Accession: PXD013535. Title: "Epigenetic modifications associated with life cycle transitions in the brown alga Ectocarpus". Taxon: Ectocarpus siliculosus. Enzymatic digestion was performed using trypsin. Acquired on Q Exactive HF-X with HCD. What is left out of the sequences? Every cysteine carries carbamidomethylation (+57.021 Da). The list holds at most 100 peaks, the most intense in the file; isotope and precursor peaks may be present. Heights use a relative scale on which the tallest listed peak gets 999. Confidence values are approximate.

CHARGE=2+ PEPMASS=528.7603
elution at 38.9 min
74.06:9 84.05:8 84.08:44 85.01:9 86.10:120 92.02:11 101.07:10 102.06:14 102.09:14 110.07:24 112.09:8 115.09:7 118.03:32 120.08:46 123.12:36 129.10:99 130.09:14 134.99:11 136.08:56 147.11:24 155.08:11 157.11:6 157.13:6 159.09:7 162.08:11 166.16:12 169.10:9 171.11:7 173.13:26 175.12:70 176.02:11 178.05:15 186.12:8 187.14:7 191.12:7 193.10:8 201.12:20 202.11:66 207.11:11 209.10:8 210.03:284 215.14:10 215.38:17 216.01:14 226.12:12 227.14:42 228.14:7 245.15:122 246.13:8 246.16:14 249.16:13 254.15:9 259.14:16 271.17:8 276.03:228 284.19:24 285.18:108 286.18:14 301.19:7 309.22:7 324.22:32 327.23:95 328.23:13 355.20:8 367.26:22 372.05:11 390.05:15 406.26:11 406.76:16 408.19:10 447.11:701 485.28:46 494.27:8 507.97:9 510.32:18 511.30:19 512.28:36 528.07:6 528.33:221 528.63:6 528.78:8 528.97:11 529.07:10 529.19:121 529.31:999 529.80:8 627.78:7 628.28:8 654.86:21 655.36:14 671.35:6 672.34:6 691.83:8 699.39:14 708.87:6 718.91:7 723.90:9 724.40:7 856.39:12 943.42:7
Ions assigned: y(1) at 175.12, y(7) at 856.39, y(8) at 943.42, b(2) at 201.12, y(1)-H2O at 157.11, a(2) at 173.13, imm T at 74.06, imm L/I at 86.10, imm R-NH3 at 112.09, imm Y at 136.08, imm W at 159.09
Match: LSSSGTYWR (0.85); alternatively none of these (0.15)
Formula: C47H69N13O15
Calculated mass: 1055.5036 Da
Precursor mass error: +2.3 ppm
Matched intensity: 8%
Bonds covered: 3 of 8
Protein match: protochlorophyllide reductase (POR, D8LBZ8)
Location: 346-354
Residues the ladder does not order: S3-W8